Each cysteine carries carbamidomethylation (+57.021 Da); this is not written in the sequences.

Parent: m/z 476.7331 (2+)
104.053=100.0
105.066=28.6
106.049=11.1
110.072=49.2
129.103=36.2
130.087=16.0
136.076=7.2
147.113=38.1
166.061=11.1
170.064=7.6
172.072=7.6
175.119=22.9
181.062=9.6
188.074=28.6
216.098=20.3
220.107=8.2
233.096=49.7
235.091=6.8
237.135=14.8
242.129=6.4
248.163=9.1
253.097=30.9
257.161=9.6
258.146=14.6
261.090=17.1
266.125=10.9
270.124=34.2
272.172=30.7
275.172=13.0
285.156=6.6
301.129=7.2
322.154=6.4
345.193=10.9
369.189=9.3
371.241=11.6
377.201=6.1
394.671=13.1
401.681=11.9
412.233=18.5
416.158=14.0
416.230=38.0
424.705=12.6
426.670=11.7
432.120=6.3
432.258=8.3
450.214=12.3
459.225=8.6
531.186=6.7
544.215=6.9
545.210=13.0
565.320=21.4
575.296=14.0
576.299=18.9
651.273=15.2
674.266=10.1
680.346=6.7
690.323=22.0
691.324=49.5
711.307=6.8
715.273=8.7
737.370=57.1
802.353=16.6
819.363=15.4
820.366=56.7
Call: SQGDGHVPR
Estimated probability: 99%
Theoretical neutral mass: 951.4522 Da
Mass error: -0.6 ppm
Share of listed intensity explained: 20%
Backbone bonds with an ion: 6 of 8
Taxon: Gallus gallus
Observed mass: 951.452 Da
Order not fixed by the main ion series: S1-Q2, G5-H6
Fragment matches:
110.072 → immonium H
175.119 → y(1)+
216.098 → b(2)+
272.172 → y(2)+
369.189 → y(7)++
371.241 → y(3)+
424.705 → y(8)-NH3++
565.320 → y(5)+
680.346 → y(6)+
737.370 → y(7)+

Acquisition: The sample: organism: Gallus gallus; fraction: high-pH fraction 7. Protein digestion was performed with trypsin. Acquisition: HCD on Q Exactive.